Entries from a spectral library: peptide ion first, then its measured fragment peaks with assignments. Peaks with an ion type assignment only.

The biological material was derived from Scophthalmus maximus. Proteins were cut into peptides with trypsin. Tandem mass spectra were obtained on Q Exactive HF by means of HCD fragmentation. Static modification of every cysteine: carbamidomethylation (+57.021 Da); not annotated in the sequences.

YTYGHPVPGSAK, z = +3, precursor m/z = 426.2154
  [136.076, 100] Imm-Y
  [459.258, 29] y5
  [655.378, 28] y7
  [147.113, 26] y1
  [129.102, 24] y1-H2O
  [110.071, 22] Imm-H
  [237.123, 18] a2
  [557.289, 16] y11^2
  [130.086, 15] y1-NH3
  [506.764, 10] y10^2
  [358.151, 9] int(YGH)
  [396.722, 6] y8^2
  [265.119, 4] b2
  [849.461, 3] y9
Certainty: high, 99%

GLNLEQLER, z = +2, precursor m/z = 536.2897
  [674.346, 100] y5
  [143.118, 99] a2
  [901.474, 77] y7
  [787.433, 54] y6
  [545.305, 48] y4
  [175.119, 43] y1
  [285.155, 37] b3
  [171.113, 36] b2
  [417.245, 19] y3
  [528.281, 19] y4-NH3
  [527.780, 15] parent-NH3^2
  [304.161, 14] y2
Certainty: fairly high, 90%

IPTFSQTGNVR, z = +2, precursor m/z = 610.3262
  [553.783, 100] y10^2
  [1009.506, 52] y9
  [908.458, 46] y8
  [761.389, 44] y7
  [199.108, 18] int(PT)
  [1106.562, 17] y10
  [546.299, 15] b5
  [674.358, 12] b6
  [211.144, 11] b2
  [183.149, 11] a2
  [544.779, 10] y10-H2O^2
  [171.113, 10] int(PT-CO)
  [496.251, 9] y9-H2O^2
  [445.252, 7] y4
  [312.192, 7] b3
  [328.166, 7] int(PTF-H2O)
  [175.119, 6] y1
  [181.097, 5] int(PT-H2O)
  [601.320, 5] parent-H2O^2
  [120.081, 5] Imm-F
  [221.128, 4] int(TF-CO)
  [346.175, 3] int(PTF)
  [505.259, 3] y9^2
  [991.495, 3] y9-H2O
  [431.267, 2] a4
  [433.208, 2] int(PTFS)
  [454.733, 2] y8^2
  [249.123, 2] int(TF)
  [743.381, 2] y7-H2O
  [459.262, 2] b4
  [441.250, 2] b4-H2O
  [561.266, 2] int(PTFSQ)
  [274.188, 1] y2
  [294.181, 1] b3-H2O
  [890.449, 1] y8-H2O
  [372.192, 1] y7-H2O^2
  [158.092, 1] y1-NH3
  [528.281, 1] b5-H2O
Certainty: high, 99%

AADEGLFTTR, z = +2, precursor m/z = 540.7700
  [694.388, 100] y6
  [938.458, 75] y8
  [524.283, 61] y4
  [115.087, 57] a2
  [143.081, 54] b2
  [823.431, 41] y7
  [258.109, 32] b3
  [637.368, 23] y5
  [377.215, 21] y3
  [245.077, 19] int(DE)
  [175.119, 19] y1
  [120.081, 18] Imm-F
  [302.097, 13] int(DEG)
  [217.081, 11] int(DE-CO)
  [805.418, 8] y7-H2O
  [187.071, 8] int(AD)
  [1009.496, 7] y9
  [276.168, 7] y2
  [920.445, 6] y8-H2O
  [316.115, 5] int(ADE)
Certainty: high, 99%